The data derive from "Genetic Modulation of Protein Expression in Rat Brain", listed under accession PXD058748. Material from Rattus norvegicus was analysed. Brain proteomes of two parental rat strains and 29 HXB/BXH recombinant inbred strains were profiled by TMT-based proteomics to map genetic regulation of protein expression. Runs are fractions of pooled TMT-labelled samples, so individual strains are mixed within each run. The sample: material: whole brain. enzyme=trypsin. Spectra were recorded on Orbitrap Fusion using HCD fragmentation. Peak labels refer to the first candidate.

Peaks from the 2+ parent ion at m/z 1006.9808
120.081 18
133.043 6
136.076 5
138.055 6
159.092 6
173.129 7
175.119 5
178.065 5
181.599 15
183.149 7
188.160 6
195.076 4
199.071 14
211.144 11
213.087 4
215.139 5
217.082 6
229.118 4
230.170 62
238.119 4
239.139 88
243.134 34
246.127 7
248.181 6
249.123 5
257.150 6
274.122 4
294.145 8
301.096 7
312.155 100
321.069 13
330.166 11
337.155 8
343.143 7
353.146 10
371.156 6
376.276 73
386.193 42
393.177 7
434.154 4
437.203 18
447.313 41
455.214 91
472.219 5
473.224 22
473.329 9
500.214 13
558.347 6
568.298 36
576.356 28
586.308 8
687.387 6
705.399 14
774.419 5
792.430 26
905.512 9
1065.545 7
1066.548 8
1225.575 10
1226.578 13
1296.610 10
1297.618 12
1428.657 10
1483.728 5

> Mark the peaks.
133.043	C(cam) immonium
199.071	int ES-H2O
215.139	int LE-CO
217.082	int ES
230.170	tag ion
239.139	b2-H2O
243.134	int LE
246.127	int C(+57.02)L-CO
257.150	b2
274.122	int C(+57.02)L
312.155	int LES-H2O
321.069	int C(+57.02)C(+57.02)
330.166	int LES
376.276	y1
386.193	b3
434.154	int C(+57.02)C(+57.02)L
447.313	y2
455.214	b4-H2O
473.224	b4
558.347	y3-H2O
568.298	b5-H2O
576.356	y3
586.308	b5
687.387	y4-H2O
705.399	y4
774.419	y5-H2O
792.430	y5
905.512	y6
1065.545	y7
1066.548	y7 iso1
1225.575	y8
1226.578	y8 iso1
1296.610	y9
1297.618	y9 iso1

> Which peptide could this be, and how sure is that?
{"(+42.01)-TLESIMAC(+57.02)C(+57.02)LSEEAK(+229.16)": "confident, 99%"}

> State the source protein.
Guanine nucleotide-binding protein G(q) subunit alpha (Gnaq, P82471), residues 2 to 16.